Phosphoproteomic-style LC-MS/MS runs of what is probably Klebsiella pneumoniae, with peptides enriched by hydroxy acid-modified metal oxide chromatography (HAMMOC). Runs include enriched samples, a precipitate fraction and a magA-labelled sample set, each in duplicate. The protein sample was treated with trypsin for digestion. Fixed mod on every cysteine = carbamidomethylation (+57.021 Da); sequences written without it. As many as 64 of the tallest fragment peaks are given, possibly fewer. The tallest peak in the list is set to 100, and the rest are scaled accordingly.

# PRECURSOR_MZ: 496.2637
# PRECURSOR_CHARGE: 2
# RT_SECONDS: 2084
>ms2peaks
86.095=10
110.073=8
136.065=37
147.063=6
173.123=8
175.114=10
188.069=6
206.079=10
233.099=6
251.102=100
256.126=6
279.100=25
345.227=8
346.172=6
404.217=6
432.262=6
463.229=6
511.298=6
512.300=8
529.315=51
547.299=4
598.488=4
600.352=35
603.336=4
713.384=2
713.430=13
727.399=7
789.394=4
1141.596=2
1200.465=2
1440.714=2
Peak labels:
- 345.227: y3 +IGR
- 432.262: y4 +S
- 529.315: y5 +P
- 600.352: y6 +A
- 713.430: y7 +L
- 279.100: b2 +DY
- 463.229: b4 +LA
- 511.298: y5-H2O
- 251.102: a2
- 86.095: imm L/I
Plausible peptides:
1) DYLAPSIGR, confident, 99%
Modified residues: none | Chemical formula: C44H70N12O14